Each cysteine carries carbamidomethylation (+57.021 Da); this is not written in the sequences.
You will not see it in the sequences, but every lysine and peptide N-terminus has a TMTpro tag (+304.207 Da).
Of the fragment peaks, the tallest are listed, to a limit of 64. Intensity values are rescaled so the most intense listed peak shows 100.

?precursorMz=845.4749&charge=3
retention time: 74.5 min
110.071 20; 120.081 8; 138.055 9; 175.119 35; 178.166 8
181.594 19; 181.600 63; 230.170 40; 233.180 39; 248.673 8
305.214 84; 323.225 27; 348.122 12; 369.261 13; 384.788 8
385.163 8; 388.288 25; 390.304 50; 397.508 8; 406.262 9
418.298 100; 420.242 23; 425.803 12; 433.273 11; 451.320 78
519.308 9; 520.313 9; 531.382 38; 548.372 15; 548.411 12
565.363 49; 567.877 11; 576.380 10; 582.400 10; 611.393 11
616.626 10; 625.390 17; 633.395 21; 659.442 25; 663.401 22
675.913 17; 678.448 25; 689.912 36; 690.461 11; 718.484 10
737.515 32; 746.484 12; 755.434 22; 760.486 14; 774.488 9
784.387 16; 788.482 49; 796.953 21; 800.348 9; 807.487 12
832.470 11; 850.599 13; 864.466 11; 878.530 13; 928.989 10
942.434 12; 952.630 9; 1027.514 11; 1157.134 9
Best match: KLPSQSEMM[Oxidation]AEINK
Estimated probability: 95%
Chemical formula: C91[13C]21H191N21[15N]6O33S2
Calculated mass: 2533.4066 Da
Matched intensity: 32%
Bond coverage: 10 of 13
Protein's organism: Mus musculus
Ions assigned: {"451.320": "y1+", "565.363": "y2+", "678.448": "y3+", "807.487": "y4+", "878.530": "y5+", "737.515": "b1+", "369.261": "b1++", "850.599": "b2+", "425.803": "b2++", "625.390": "b6++", "689.912": "b7++", "755.434": "b8++", "864.466": "b10++", "928.989": "b11++", "348.122": "int. SEM", "305.214": "tag ion"}

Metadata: Organism(s): Mus musculus. Sample details: material: liver; mixed channels: liver from 8 mouse strains (129S1/SvImJ, A/J, C57BL/6J, CAST/EiJ, NOD/ShiLtJ, NZO/HlLtJ, PWK/PhJ, WSB/EiJ). Proteins were subjected to digestion with trypsin. Fragment spectra were generated by HCD and measured on Orbitrap Eclipse.